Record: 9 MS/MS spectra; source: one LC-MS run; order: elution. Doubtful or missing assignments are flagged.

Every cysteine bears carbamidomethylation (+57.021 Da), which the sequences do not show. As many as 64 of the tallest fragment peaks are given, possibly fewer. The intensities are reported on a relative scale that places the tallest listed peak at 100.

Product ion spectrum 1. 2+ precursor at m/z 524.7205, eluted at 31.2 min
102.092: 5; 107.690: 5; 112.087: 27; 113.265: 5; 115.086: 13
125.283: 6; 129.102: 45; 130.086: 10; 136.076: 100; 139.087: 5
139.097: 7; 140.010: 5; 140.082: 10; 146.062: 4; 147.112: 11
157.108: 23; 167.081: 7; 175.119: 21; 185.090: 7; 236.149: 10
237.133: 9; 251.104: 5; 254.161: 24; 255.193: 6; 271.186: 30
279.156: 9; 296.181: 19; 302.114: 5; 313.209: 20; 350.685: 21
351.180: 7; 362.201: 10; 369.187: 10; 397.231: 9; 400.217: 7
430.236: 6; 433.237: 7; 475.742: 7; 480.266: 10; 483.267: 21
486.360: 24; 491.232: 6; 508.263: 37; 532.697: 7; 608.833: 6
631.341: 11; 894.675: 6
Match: YSS(ph)PTAGSAK
Conf.: very likely, 85%
Next best: none in contention
Assigned peaks: 136.076 is imm(Y), 129.102 is y_1-H2O, 350.685 is y_8-H3PO4²⁺, 631.341 is y_7, 147.112 is y_1, 362.201 is y_4, 130.086 is y_1-NH3, 433.237 is y_5, 251.104 is b_2

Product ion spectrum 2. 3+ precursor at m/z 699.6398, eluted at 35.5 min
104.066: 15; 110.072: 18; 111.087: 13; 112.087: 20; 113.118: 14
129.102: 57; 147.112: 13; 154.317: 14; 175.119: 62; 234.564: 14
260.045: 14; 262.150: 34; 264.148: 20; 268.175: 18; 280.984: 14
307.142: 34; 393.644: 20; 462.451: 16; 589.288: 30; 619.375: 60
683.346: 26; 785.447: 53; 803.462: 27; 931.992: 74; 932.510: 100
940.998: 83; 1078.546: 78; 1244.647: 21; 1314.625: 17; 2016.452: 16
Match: no peptide assigned

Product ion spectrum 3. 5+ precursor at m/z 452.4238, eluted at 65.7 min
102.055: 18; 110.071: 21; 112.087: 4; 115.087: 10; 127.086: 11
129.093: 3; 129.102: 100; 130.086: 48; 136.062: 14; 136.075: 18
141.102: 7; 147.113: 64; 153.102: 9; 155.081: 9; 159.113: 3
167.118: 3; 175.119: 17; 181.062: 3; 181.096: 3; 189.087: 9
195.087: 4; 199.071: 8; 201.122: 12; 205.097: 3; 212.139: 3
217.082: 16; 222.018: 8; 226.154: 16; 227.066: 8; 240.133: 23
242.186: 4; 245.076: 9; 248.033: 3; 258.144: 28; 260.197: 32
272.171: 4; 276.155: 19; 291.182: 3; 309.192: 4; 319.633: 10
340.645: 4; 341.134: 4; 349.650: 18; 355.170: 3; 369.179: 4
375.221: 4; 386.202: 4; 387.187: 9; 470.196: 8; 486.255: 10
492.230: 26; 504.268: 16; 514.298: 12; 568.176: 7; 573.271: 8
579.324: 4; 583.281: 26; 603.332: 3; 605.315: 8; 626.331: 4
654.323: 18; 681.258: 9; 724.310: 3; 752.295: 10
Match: unassigned

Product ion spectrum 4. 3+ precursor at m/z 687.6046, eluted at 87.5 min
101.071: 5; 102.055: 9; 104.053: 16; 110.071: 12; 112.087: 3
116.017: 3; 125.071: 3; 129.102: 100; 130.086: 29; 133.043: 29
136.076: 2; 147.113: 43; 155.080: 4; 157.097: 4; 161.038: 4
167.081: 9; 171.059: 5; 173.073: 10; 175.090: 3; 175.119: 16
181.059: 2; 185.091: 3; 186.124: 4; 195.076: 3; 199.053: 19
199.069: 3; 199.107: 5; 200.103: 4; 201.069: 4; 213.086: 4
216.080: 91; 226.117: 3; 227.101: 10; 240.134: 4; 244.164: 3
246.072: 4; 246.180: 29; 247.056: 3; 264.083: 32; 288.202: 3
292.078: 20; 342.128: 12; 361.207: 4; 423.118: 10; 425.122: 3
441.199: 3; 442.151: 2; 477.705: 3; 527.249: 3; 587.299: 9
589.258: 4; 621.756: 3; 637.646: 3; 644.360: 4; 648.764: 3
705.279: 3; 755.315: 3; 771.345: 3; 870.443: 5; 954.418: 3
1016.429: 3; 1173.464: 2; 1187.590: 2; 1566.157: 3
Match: CMMAQYNRHDS(ph)PEDVK
Conf.: very likely, 85%
Next best: none in contention
Assigned peaks: 129.102 is y_1-H2O, 147.113 is y_1, 264.083 is a_2, 246.180 is y_2, 130.086 is y_1-NH3, 133.043 is a_1, 292.078 is b_2, 104.053 is imm(M), 342.128 is PED internal, 110.071 is imm(H), 423.118 is b_3, 102.055 is imm(E), 587.299 is y_5, 101.071 is imm(Q), 361.207 is y_3, 112.087 is imm(R-NH3), 441.199 is PEDV internal, 771.345 is y_7-H3PO4, 136.076 is imm(Y)

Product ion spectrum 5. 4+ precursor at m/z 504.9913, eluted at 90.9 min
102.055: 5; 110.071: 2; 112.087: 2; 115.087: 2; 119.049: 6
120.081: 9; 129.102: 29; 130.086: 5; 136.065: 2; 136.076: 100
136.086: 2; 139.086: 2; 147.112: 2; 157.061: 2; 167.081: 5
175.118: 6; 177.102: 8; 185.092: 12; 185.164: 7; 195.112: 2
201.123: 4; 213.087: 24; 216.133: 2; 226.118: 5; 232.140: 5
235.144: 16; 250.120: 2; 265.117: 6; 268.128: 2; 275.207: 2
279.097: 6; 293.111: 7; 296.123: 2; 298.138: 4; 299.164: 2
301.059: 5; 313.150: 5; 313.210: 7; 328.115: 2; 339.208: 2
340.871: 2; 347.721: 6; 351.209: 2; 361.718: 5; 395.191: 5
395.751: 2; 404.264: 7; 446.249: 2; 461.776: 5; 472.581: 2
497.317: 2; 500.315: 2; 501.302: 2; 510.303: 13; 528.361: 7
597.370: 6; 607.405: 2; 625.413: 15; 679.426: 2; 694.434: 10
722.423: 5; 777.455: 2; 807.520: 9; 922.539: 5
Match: AECGTT(ph)RPPCLPPKPQK
Conf.: toss-up, 40%
Next best: AECGT(ph)TRPPCLPPKPQK - long shot, 30%
The doubt is over which residue is modified.
Assigned peaks under the best match: 129.102 is y_1-H2O, 694.434 is y_6, 807.520 is y_7, 404.264 is y_7²⁺, 597.370 is y_5, 347.721 is y_6²⁺, 130.086 is y_1-NH3, 102.055 is imm(E), 147.112 is y_1, 112.087 is imm(R-NH3), 339.208 is y_6-NH3²⁺, 395.751 is y_7-NH3²⁺

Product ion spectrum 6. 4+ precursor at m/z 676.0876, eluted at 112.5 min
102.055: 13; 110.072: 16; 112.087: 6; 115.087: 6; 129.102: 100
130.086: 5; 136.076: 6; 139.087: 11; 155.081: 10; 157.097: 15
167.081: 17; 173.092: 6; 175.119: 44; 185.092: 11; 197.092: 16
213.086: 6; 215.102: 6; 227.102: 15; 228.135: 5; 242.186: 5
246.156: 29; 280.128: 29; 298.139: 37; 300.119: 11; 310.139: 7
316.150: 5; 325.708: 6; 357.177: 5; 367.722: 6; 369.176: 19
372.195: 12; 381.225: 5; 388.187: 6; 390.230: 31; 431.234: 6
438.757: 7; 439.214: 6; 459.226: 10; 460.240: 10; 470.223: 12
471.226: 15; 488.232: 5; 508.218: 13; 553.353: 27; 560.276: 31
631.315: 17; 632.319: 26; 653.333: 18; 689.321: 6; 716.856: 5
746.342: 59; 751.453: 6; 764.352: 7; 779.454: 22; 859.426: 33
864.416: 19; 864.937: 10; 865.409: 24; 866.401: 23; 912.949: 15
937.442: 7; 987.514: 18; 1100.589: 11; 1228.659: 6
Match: unidentified

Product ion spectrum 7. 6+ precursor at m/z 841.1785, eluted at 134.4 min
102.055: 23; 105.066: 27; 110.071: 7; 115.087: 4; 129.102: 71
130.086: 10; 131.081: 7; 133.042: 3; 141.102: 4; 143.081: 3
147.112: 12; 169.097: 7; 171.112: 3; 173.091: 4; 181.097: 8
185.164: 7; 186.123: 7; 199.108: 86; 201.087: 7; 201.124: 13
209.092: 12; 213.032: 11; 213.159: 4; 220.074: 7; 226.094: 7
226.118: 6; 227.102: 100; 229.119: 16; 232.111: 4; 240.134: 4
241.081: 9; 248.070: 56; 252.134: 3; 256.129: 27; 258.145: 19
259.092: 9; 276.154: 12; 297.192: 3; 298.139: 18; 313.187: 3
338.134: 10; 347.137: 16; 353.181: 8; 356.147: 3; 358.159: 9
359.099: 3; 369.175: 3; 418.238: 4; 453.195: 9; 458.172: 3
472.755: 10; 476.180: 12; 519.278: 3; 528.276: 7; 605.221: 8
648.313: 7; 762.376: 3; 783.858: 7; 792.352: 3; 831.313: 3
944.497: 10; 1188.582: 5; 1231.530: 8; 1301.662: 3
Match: not identified

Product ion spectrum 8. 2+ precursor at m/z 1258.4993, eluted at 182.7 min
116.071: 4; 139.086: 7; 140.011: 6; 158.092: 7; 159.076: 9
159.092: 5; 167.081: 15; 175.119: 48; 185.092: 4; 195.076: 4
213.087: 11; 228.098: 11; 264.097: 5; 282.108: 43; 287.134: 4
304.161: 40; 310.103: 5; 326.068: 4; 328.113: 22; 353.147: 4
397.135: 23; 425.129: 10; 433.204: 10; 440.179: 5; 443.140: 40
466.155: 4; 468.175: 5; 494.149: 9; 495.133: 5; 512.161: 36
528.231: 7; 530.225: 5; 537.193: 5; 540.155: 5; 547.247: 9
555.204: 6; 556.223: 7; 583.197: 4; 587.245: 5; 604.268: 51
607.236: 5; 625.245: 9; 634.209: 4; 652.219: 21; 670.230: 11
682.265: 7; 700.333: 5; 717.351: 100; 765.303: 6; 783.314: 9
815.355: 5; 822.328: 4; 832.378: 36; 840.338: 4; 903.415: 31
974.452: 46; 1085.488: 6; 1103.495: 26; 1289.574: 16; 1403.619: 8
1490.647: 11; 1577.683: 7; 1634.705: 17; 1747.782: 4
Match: no reliable match

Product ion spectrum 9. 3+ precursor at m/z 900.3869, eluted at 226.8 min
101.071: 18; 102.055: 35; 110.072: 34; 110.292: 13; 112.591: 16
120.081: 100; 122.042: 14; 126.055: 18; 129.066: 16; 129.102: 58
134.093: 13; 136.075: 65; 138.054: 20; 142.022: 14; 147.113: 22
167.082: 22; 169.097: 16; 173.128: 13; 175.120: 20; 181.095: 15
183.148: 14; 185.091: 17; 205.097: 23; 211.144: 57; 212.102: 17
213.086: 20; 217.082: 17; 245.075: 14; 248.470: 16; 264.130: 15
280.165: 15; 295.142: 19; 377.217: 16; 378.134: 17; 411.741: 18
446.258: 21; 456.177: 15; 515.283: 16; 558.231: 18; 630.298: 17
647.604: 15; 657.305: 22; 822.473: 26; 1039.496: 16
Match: not identified

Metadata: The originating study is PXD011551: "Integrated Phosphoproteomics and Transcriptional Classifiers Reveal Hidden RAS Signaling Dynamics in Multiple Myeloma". The sample analysed here came from Homo sapiens. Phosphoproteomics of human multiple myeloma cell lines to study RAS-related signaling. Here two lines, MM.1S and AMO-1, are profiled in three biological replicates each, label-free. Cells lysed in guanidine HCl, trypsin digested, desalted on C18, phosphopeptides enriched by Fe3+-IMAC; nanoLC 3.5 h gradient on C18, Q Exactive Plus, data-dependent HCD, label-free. Experimental condition: health: multiple myeloma; strain: MM.1S; extract: phosphopeptide enrichment (Fe3+-IMAC). The digest was prepared with trypsin. Instrument: Q Exactive Plus; fragmentation: HCD.